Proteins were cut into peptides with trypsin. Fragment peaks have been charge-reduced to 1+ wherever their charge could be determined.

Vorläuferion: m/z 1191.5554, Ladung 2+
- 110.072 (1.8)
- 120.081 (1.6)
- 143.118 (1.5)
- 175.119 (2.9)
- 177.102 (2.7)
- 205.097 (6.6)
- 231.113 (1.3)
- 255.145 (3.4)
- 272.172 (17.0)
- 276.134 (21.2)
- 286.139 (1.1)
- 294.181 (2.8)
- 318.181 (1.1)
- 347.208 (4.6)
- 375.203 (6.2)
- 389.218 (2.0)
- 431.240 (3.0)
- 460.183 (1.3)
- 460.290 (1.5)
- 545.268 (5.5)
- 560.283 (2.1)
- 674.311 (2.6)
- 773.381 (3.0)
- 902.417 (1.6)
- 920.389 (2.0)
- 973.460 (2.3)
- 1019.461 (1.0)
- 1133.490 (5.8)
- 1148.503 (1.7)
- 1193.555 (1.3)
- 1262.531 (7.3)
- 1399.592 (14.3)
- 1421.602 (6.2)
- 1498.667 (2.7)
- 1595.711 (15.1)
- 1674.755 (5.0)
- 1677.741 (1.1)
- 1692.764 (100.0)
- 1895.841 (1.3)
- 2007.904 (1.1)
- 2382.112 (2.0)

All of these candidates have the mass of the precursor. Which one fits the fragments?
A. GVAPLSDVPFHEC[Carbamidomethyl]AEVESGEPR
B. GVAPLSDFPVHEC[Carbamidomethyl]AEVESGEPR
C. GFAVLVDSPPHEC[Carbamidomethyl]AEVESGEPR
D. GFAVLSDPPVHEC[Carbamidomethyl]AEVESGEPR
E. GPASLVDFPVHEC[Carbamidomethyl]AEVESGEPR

D
In terms of matched b and y ions, the counts are 10 for A, 12 for B, 14 for C, 17 for D and 12 for E.

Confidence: very strong, 99%
Ion assignments: imm H 110.072 | imm F 120.081 | y_1 175.119 | a_2 177.102 | b_2 205.097 | y_2-17 255.145 | y_2 272.172 | b_3 276.134 | internal PPV 294.181 | internal FAV 318.181 | a_4 347.208 | b_4 375.203 | internal PPVH 431.240 | internal C[Carbamidomethyl]AEV 460.183 | y_5 545.268 | internal PPVHE 560.283 | y_6 674.311 | y_7 773.381 | y_8 902.417 | y_9 973.460 | y_10 1133.490 | y_11 1262.531 | y_12 1399.592 | y_13 1498.667 | y_14 1595.711 | y_15-18 1674.755 | y_15 1692.764 | y_18 2007.904 | parent 2382.112